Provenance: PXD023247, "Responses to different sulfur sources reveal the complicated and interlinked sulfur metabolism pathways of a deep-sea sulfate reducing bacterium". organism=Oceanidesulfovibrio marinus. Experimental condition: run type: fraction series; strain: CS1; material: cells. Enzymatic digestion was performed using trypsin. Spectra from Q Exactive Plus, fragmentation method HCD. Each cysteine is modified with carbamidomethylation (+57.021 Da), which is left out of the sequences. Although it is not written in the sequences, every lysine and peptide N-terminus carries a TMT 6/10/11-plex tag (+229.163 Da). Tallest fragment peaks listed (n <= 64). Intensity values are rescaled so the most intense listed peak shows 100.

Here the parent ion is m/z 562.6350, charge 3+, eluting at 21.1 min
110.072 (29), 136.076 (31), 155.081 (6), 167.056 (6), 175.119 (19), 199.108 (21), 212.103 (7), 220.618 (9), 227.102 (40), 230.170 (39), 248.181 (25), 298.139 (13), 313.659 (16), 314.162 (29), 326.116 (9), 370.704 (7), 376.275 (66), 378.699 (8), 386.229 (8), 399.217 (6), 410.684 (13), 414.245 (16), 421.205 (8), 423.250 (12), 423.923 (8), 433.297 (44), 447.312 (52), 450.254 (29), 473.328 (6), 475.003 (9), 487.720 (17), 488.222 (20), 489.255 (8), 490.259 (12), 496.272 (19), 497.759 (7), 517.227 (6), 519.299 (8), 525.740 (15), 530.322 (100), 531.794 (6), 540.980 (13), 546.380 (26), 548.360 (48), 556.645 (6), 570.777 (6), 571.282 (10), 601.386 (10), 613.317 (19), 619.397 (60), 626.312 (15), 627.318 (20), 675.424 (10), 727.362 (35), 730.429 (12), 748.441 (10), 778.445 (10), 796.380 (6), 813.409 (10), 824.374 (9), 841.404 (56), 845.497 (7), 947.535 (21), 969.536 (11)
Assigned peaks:
376.275	y1
447.312	y2
548.360	y3
619.397	y4
748.441	y5
845.497	y6
423.250	y6++
450.254	b2
613.317	b3
727.362	b4
841.404	b5
601.386	y4-H2O
730.429	y5-H2O
414.245	y6-H2O++
824.374	b5-NH3
813.409	a5
298.139	int. PEA
136.076	imm Y
230.170	tag ion
Top candidate: GYYNNPEATAK
How sure: very high
Alternative assignments: nothing close
Monoisotopic mass: 1684.8826 Da; Precursor error: +0.3 ppm; Share of listed intensity explained: 43%; Backbone bonds with an ion: 9 of 10; Observed mass: 1684.883 Da; Order not fixed by the main ion series: G1-Y2